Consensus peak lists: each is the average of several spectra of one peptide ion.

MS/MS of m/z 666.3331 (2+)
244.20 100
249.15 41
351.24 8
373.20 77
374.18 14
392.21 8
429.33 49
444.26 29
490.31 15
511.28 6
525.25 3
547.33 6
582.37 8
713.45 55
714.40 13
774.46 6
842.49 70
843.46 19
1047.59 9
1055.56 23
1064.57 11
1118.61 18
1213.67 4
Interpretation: EFNVEANVGKPQ
Match confidence: 90%
Mods: none
Elemental formula: C58H90N16O20
Monoisotopic mass: 1330.6517 Da
Matched intensity: 79%
Backbone bonds with an ion: 5 of 11
From protein: Elongation factor G (fusA, P0A6M8)
Residues: 476-487
Organism: Escherichia coli
Annotated peaks: 244.20 [y2] | 249.15 [a2] | 373.20 [b3-H2O] | 429.33 [y4] | 490.31 [b4] | 511.28 [y5-NH3] | 713.45 [y7] | 714.40 [y7+i] | 842.49 [y8] | 843.46 [y8+i] | 1055.56 [y10]

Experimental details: Sample: Escherichia coli. The peptide ions were fragmented by HCD. Fragment tolerance: 0.5 m/z.